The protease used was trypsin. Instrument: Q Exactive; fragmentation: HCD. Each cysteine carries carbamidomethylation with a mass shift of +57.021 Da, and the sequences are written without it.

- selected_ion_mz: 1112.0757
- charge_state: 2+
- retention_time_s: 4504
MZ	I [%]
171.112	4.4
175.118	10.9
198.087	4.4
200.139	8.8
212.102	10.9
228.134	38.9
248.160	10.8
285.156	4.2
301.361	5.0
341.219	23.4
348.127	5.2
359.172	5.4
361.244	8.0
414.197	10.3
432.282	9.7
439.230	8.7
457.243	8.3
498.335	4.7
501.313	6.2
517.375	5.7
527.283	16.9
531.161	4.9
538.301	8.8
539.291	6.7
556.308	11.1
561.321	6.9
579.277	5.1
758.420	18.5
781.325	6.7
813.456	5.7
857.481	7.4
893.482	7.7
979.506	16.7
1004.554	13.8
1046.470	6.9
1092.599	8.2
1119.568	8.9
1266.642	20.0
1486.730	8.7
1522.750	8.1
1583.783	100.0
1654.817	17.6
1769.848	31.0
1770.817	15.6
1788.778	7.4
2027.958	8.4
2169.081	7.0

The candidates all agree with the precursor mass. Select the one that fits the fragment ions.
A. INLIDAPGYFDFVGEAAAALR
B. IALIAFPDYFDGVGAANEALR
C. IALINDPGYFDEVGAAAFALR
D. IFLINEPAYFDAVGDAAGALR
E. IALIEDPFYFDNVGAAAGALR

Answer: A, INLIDAPGYFDFVGEAAAALR. Matched fragment ions of the b and y series: 14 for A, 3 for B, 6 for C, 1 for D and 1 for E.

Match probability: 0.99
Peak labels: y1 at 175.118, a2 at 200.139, b2 at 228.134, internal AAAA at 285.156, b3 at 341.219, y5 at 501.313, y8 at 758.420, y9 at 857.481, y10 at 1004.554, y11 at 1119.568, y12 at 1266.642, y14 at 1486.730, b14 at 1522.750, y15 at 1583.783, y16 at 1654.817, y17 at 1769.848